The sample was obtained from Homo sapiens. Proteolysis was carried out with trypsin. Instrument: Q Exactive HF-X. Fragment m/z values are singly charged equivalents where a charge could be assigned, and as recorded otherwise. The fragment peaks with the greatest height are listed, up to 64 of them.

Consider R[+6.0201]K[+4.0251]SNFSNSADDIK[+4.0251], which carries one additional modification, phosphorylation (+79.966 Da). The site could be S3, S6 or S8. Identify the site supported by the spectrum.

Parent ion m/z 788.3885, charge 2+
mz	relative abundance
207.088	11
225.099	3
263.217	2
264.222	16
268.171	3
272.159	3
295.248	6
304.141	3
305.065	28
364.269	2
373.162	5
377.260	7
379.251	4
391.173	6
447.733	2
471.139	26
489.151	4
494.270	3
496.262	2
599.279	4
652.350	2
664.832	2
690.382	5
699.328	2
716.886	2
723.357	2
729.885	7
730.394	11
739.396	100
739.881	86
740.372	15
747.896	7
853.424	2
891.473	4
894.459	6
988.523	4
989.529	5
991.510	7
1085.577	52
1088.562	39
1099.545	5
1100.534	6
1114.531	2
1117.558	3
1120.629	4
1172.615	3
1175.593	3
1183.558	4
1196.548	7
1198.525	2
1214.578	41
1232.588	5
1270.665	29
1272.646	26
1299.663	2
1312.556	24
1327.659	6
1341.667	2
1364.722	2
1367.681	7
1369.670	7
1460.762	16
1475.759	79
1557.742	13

The peptide is R[+6.0201]K[+4.0251]S[+79.9663]NFSNSADDIK[+4.0251]; the site is S3. Ion evidence (b5 at 723.357, y8 at 853.424 and y10 at 1114.531) fits S3, not S6. Looking at b5 at 723.357, y8 at 853.424 and y10 at 1114.531, the match is with S3, not with S8.

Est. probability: 99%
Identified fragments: 739.396 (precursor-H3PO4++); 1214.578 (b11-H3PO4); 1312.556 (b11); 264.222 (y2); 295.248 (b2); 1327.659 (b12-H3PO4); 1099.545 (b10-H3PO4); 379.251 (y3); 599.279 (b10++); 1183.558 (y11-H3PO4); 494.270 (y4); 364.269 (b3-H3PO4); 1114.531 (y10); 723.357 (b5); 853.424 (y8); 652.350 (y6)